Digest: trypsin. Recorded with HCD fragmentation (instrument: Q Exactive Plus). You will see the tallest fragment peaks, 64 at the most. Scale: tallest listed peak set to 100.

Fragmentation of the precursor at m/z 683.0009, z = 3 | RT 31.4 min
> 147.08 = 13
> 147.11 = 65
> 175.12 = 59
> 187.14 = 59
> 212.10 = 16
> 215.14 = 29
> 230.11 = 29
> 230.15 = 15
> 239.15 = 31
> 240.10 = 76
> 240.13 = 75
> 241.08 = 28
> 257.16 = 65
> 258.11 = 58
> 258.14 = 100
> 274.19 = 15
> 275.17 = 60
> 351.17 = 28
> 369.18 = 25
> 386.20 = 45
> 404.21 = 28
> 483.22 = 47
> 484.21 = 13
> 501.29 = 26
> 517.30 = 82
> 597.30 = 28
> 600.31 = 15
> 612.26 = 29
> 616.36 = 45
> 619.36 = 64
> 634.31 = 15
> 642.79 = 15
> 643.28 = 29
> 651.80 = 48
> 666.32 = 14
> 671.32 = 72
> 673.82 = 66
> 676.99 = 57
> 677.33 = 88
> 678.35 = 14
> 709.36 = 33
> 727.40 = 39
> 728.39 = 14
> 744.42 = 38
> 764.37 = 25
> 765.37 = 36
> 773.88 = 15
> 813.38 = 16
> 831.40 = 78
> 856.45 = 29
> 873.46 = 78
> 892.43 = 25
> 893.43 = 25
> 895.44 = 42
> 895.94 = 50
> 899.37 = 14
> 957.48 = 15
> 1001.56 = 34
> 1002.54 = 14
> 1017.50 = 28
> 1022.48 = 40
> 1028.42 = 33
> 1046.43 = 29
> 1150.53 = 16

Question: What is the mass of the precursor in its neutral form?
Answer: (m/z − 1.00728) × 3 = 2045.981 Da.

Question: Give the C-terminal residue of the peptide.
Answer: Residue: lysine (K).

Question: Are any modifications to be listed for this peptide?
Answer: Nope.

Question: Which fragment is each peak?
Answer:
147.11: y1 +K
275.17: y2 +Q
404.21: y3 +E
517.30: y4 +L
616.36: y5 +V
744.42: y6 +Q
873.46: y7 +E
1001.56: y8 +K
501.29: y8^2
709.36: y12^2
773.88: y13^2 +E
831.40: y14^2 +D
895.44: y15^2 +K
597.30: y15^3
258.11: b2 +EQ
386.20: b3 +K
1046.43: b9
257.16: y2-H2O
258.14: y2-NH3
727.40: y6-NH3
856.45: y7-NH3
765.37: y13-NH3^2
240.10: b2-H2O
241.08: b2-NH3
369.18: b3-NH3
483.22: b4-H2O
484.21: b4-NH3
612.26: b5-H2O
899.37: b8-H2O
1028.42: b9-H2O
643.28: b11-H2O^2
813.38: b14-H2O^2
230.11: a2
676.99: precursor-H2O^3
677.33: precursor-NH3^3
895.94: y15^2+i

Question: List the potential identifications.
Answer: EQKDEASEEKEQVLEQK
Estimated probability: 0.99